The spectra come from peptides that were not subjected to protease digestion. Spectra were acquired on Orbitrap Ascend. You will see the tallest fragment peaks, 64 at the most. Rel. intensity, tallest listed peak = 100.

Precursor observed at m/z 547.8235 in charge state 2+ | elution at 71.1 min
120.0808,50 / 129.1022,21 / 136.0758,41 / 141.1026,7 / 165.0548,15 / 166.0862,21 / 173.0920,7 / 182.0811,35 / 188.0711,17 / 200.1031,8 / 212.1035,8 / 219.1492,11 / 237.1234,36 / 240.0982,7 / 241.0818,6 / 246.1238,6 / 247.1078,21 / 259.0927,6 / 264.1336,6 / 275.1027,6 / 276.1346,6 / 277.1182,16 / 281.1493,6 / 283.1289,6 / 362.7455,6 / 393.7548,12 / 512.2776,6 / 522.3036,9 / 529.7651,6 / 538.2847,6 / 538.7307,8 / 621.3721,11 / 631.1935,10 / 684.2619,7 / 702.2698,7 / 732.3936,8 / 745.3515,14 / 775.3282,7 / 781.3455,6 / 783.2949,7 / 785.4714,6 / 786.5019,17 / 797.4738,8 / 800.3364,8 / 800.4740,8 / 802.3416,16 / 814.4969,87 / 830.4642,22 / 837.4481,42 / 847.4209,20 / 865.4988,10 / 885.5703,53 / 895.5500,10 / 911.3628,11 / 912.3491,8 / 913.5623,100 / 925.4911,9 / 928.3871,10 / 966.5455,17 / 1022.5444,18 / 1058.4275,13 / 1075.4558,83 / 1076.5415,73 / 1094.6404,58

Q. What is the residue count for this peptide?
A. It has 9 residues.

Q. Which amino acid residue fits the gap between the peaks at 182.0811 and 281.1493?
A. Measured gap 99.0682 versus residue mass 99.0684: a match to valine (V).

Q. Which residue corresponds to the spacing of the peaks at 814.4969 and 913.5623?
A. The gap comes to 99.0654. The residue that fits is valine (V), residue mass 99.0684.

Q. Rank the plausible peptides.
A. KTLRAMLVY (almost certain, 99%)

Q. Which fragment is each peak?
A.
m/z 182.0811: y1 +Y
m/z 281.1493: y2 +V
m/z 865.4988: y7
m/z 966.5455: y8 +T
m/z 814.4969: b7
m/z 913.5623: b8 +V
m/z 797.4738: b7-NH3
m/z 895.5500: b8-H2O
m/z 786.5019: a7
m/z 885.5703: a8
m/z 1094.6404: prec
m/z 136.0758: immonium Y

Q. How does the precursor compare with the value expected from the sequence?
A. The error is +0.6 ppm, given a calculated m/z of 547.8232.

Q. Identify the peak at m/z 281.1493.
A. m/z 281.1493 is identified as y2, representing the last 2 residues (VY), charge 1+.

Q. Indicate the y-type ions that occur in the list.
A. y1, y2, y7 and y8.